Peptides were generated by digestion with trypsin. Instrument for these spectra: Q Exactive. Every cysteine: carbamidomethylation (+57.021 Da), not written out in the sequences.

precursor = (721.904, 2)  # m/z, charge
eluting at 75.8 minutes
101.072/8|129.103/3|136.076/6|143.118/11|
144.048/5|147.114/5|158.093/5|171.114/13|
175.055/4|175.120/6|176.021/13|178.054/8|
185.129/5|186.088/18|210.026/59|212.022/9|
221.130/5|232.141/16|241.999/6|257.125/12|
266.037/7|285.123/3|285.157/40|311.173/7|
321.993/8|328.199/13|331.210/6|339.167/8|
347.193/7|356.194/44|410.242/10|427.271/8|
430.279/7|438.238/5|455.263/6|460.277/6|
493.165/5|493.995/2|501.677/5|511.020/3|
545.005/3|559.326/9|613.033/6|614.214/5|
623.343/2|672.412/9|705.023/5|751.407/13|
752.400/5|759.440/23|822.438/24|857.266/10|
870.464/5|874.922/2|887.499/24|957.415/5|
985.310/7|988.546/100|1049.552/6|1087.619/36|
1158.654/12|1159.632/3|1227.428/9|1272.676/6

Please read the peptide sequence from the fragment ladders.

The precursor ion at m/z 721.904 carries charge 2+, so its neutral mass is 1441.793 Da.

Series: y; read from: C-terminus; start: water plus a proton (19.018):
y1 175.120: +156.102 = R
y2 232.141: +57.021 = G
y3 331.210: +99.069 = V
y4 430.279: +99.069 = V
y5 559.326: +129.047 = E
y6 672.412: +113.086 = L/I
y7 759.440: +87.028 = S
y8 887.499: +128.059 = Q
y9 988.546: +101.047 = T
y10 1087.619: +99.073 = V
y11 1158.654: +71.035 = A
Between the last y ion and the whole peptide (MH+): 284.15 = possibly F + H, or Q + R

b fragments, read from the N-terminus, starting with one proton (1.007):
b2 171.114: +170.107 = possibly A + V, or G + L/I
b3 285.157: +114.043 = N
b4 356.194: +71.037 = A
b5 455.263: +99.069 = V

What the steps support is [170.107 Da]NAVTQSLEVVGR; they leave the rest open. Leu and Ile weigh the same, so both are written L.

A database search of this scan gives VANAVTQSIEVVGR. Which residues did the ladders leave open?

VA weighs 170.106, for the gap of 170.107.
The whole peptide comes to 1441.789 Da, against 1441.793 measured.

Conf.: very strong, 99%
Assignments: immonium Q at 101.072 | a2 at 143.118 | y1-NH3 at 158.093 | b2 at 171.114 | y1 at 175.120 | internal AN at 186.088 | y2 at 232.141 | internal ANA at 257.125 | b3 at 285.157 | a4 at 328.199 | y3 at 331.210 | b4-NH3 at 339.167 | b4 at 356.194 | a5 at 427.271 | y4 at 430.279 | b5-NH3 at 438.238 | b5 at 455.263 | y5 at 559.326 | y6 at 672.412 | y7 at 759.440 | y8-NH3 at 870.464 | y8 at 887.499 | y9 at 988.546 | y10 at 1087.619 | y11 at 1158.654